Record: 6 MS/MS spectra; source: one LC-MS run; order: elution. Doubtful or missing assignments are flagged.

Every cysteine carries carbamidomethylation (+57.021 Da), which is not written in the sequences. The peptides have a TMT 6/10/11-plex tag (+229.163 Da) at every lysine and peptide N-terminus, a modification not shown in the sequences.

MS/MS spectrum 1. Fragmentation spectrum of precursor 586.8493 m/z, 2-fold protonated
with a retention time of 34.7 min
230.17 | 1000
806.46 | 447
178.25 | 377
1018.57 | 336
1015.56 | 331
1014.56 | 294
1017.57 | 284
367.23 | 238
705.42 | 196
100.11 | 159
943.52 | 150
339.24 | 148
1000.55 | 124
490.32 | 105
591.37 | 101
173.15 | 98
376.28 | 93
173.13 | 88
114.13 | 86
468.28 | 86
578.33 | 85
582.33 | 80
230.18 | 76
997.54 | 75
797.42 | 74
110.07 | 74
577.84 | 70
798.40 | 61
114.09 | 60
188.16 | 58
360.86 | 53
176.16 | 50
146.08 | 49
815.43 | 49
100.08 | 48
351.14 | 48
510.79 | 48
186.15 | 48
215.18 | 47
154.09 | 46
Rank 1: no confident match
Observed mass: 1171.684 Da

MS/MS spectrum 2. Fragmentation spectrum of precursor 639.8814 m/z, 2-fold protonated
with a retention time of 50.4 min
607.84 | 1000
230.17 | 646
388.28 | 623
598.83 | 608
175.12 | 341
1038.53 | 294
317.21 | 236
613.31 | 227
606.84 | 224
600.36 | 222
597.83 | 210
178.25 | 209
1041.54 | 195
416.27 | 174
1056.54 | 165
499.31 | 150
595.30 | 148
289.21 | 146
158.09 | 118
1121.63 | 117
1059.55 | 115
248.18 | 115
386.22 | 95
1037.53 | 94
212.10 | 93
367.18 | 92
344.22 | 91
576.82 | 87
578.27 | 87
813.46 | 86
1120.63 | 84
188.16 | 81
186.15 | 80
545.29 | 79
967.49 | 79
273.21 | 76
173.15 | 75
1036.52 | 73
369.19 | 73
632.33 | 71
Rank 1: unknown
Observed mass: 1277.748 Da

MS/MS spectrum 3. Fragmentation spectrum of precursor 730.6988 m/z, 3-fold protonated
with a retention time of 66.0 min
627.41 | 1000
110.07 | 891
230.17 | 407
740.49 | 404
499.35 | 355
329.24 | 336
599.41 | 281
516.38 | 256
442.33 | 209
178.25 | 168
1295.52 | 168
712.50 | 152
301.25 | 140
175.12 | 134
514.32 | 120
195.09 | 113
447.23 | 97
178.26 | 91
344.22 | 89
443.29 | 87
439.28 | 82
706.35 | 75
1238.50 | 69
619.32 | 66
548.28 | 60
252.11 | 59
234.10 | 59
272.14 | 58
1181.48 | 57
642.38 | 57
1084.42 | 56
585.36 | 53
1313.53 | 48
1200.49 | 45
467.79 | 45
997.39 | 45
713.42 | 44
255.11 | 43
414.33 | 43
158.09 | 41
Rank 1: no reliable match
Observed mass: 2189.075 Da

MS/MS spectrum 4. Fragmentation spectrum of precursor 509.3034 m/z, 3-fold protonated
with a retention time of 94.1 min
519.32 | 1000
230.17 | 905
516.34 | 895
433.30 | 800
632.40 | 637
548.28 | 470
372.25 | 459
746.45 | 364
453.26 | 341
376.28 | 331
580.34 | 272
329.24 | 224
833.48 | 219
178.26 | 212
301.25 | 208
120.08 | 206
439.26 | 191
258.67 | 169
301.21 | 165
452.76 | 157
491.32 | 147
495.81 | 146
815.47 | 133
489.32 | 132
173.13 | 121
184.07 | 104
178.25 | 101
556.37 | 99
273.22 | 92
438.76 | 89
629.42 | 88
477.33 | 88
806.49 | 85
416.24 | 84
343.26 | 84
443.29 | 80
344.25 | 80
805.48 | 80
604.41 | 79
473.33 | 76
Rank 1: AAFLNSLM[+15.9949]GK [0.99]
Formula: C63[13C]8H118N14[15N]2O18S
Bond coverage: 9 of 9
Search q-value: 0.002
Protein match: Uncharacterized protein (Dhaf_0672, B8FVV1)
Organism: Desulfitobacterium hafniense
Observed mass: 1524.888 Da
Residues whose order the peaks leave open: none
Assignments:
m/z 120.08: imm(F)
m/z 230.17: whole tag
m/z 273.22: a1
m/z 301.21: b1
m/z 344.25: a2
m/z 372.25: b2
m/z 376.28: y1
m/z 433.30: y2
m/z 491.32: a3
m/z 516.34: y3-CH4SO
m/z 519.32: b3
m/z 580.34: y3
m/z 604.41: a4
m/z 629.42: y4-CH4SO
m/z 632.40: b4
m/z 746.45: b5
m/z 805.48: a6
m/z 815.47: b6-H2O
m/z 833.48: b6

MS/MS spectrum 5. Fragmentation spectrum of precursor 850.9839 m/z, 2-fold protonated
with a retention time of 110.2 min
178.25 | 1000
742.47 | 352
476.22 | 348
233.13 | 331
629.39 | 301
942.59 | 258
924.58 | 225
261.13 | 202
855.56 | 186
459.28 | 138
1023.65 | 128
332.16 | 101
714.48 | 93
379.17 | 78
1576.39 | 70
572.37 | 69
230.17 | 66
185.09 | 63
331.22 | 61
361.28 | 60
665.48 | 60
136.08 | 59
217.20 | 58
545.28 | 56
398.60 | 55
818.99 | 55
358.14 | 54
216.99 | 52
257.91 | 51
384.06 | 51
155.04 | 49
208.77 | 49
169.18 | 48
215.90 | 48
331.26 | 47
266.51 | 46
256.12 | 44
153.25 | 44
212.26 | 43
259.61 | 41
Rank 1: unassigned
Observed mass: 1699.953 Da

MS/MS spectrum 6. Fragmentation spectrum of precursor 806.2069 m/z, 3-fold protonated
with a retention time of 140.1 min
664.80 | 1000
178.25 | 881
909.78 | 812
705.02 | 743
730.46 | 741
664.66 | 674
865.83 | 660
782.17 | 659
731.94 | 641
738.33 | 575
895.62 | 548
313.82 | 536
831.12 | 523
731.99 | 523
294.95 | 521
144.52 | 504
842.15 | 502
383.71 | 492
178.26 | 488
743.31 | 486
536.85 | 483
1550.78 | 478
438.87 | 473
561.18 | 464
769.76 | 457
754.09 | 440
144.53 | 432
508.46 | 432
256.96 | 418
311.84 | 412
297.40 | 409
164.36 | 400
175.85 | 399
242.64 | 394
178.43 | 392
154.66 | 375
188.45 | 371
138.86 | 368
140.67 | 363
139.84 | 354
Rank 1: none found
Observed mass: 2415.599 Da

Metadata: The biological source of the sample is Desulfitobacterium hafniense DCB-2. Conditions of this sample: strain: DCB-2; material: cells; extract: OFF-Gel peptide fraction; fraction: 12. The digest was prepared with trypsin. Fragmentation: HCD; instrument: Orbitrap Fusion Lumos.